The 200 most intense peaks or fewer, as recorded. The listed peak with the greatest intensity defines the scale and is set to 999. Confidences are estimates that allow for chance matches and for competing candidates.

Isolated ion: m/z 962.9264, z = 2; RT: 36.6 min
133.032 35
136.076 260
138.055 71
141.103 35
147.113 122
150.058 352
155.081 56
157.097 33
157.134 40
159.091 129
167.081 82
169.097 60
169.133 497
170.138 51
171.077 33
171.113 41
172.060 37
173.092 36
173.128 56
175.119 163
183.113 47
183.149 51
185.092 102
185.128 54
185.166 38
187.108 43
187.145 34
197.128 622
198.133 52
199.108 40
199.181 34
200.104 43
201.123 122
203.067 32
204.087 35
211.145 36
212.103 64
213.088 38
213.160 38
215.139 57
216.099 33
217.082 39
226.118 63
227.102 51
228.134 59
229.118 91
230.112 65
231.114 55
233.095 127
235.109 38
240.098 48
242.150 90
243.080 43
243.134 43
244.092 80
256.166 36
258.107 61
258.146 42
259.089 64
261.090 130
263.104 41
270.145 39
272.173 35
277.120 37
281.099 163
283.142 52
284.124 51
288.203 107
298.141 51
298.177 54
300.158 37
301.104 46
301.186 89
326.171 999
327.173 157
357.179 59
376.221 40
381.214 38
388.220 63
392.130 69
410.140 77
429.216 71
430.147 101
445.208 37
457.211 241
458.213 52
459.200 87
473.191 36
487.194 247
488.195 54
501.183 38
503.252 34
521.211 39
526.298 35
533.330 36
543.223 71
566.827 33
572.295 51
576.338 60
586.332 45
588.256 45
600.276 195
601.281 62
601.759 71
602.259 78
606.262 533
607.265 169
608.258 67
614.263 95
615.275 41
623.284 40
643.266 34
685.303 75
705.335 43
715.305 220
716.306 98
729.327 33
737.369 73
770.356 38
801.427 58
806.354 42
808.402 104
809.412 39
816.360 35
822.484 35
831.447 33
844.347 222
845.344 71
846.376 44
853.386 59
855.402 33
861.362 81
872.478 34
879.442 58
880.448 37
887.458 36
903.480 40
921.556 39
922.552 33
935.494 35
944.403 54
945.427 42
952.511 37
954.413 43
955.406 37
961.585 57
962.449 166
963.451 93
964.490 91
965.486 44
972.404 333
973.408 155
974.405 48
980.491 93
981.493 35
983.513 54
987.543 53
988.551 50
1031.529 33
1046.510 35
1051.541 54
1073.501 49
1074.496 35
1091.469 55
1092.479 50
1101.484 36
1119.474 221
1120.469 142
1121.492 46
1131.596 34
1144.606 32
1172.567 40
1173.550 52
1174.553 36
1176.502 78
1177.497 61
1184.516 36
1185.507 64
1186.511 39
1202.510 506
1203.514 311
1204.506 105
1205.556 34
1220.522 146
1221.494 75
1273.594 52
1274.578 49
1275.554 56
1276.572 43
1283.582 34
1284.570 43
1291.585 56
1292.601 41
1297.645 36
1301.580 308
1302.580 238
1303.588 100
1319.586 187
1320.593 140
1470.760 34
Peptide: DSFHLDEQFTVPVEMM [almost certain, 99%]
Elemental formula: C85H125N19O28S2; Cleavages seen: 12 of 15; Source protein: Alpha-2-antiplasmin (SERPINF2, P08697); Residues: 253-268; Neutral mass: 1923.838 Da; Termini: one end was not made by the enzyme
Peak assignments: 150.058 y(1) | 203.067 b(2) | 281.099 y(2) | 298.177 int. TVP | 326.171 int. PVE | 327.173 int. PVE M+1 | 392.130 y(3)-H2O | 410.140 y(3) | 457.211 int. PVEM | 458.213 int. PVEM M+1 | 459.200 a(4) | 487.194 b(4) | 488.195 b(4) M+1 | 588.256 y(5)-H2O | 600.276 b(5) | 601.281 b(5) M+1 | 601.759 b(10)-H2O(2+) | 602.259 b(10)-H2O(2+) M+1 | 606.262 y(5) | 607.265 y(5) M+1 | 705.335 y(6) | 715.305 b(6) | 716.306 b(6) M+1 | 844.347 b(7) | 845.344 b(7) M+1 | 853.386 y(14)-NH3(2+) | 954.413 p-NH3(2+) | 972.404 b(8) | 973.408 b(8) M+1 | 974.405 b(8) M+2 | 1119.474 b(9) | 1120.469 b(9) M+1 | 1202.510 b(10)-H2O | 1203.514 b(10)-H2O M+1 | 1220.522 b(10) | 1301.580 b(11)-H2O | 1302.580 b(11)-H2O M+1 | 1303.588 b(11)-H2O M+2 | 1319.586 b(11) | 1320.593 b(11) M+1

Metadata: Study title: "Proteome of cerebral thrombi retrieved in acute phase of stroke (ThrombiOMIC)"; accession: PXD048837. Organism(s): Homo sapiens. Conditions of this sample: material: cerebral thrombus; clinical group: acute ischemic stroke with large vessel occlusion; treatment: mechanical thrombectomy; extract: gel portion 130-40 kDa, in-gel tryptic digest. Peptides were generated by digestion with trypsin. For these measurements the instrument was Q Exactive and fragmentation was done by HCD.